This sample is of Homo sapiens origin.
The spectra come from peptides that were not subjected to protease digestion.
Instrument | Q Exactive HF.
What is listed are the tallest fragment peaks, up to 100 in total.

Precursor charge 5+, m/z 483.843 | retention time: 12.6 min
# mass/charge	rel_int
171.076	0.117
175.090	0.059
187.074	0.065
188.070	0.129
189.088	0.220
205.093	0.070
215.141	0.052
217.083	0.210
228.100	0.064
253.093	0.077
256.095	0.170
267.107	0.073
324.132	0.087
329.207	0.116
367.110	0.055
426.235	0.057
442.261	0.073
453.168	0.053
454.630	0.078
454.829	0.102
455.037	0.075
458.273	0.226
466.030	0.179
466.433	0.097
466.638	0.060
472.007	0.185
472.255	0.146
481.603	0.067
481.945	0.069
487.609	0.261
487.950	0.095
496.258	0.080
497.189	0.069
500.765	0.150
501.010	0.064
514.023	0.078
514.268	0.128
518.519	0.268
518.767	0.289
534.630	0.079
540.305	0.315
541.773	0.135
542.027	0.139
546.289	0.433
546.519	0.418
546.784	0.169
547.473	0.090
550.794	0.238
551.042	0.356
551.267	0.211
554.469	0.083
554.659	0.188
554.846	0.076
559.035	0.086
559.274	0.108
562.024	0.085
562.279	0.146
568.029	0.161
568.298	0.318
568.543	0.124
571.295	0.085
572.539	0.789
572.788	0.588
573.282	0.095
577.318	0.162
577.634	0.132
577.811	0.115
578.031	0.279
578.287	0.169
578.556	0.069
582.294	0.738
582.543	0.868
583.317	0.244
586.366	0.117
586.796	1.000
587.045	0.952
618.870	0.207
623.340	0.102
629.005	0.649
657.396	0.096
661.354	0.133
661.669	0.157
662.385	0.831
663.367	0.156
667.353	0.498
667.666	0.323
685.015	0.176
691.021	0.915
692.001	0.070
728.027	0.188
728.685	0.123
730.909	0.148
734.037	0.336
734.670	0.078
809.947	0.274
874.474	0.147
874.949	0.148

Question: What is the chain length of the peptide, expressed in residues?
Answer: Its length is 23 residues.

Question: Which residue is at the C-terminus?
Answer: The residue is valine (V).

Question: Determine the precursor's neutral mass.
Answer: Mass (neutral) 2414.179 Da, computed as (m/z − 1.00728) × 5.

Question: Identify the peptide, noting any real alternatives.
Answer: AGSEADHEGTHSTKRGHAKSRPV (0.99)

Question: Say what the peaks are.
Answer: y2 (215.14); y4 (458.27); y5 (586.37); y6 (657.40); y6++ (329.21); y11++ (618.87); y12++ (662.39); y13++ (730.91); y13+++ (487.61); y15++ (809.95); y15+++ (540.31); y16++ (874.47); y16+++ (583.32); y17+++ (629.01); y18+++ (667.35); y19+++ (691.02); y20+++ (734.04); internal ADH (324.13)

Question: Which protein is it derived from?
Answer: Fibrinogen alpha chain (FGA, P02671), residues 607 to 629.

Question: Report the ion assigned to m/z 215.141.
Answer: Assignment for m/z 215.141: y2, i.e. the last 2 residues (PV), charge 1+.

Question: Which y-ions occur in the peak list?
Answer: y2, y4, y5, y6, y11, y12, y13, y15, y16, y17, y18, y19 and y20.